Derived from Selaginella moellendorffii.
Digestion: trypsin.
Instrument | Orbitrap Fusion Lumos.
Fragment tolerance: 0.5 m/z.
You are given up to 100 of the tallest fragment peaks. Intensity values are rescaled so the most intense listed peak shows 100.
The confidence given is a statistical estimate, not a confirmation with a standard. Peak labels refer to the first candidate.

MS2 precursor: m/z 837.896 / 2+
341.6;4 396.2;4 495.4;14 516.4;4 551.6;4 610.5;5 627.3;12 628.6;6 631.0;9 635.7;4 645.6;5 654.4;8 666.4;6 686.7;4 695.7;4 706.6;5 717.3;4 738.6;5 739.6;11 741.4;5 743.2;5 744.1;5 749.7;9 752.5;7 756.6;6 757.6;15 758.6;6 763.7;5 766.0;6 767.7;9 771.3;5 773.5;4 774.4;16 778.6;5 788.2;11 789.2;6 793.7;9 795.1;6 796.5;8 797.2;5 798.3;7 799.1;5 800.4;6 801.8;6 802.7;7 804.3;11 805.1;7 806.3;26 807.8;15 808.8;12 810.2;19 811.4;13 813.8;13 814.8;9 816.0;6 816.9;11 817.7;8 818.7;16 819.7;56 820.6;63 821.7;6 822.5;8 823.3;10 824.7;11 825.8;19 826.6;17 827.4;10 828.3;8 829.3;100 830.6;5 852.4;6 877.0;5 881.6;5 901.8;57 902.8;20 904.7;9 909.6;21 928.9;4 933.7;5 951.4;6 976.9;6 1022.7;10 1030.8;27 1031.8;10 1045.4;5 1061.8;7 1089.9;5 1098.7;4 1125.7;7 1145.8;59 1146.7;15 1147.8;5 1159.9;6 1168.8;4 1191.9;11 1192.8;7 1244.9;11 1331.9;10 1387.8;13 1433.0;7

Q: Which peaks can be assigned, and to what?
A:
ion	m/z
b6-H2O	627.3
b6	645.6
b7-H2O	756.6
b7-NH3	757.6
b7-NH3 M+1	758.6
p-H2O^2+	829.3
y8	901.8
y8 M+1	902.8
y9	1030.8
y9 M+1	1031.8
y10	1145.8
y10 M+1	1146.7
b11-NH3	1168.8
y11	1244.9
y12	1331.9
a13	1387.8
y13	1433.0

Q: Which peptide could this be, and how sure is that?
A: QNTSVDEPENATEIK
Estimated confidence: very high, 99%
Not ruled out: none in contention

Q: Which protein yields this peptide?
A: DNA sliding clamp PCNA (SELMODRAFT_105735, D8S0X2), residues 184 to 198.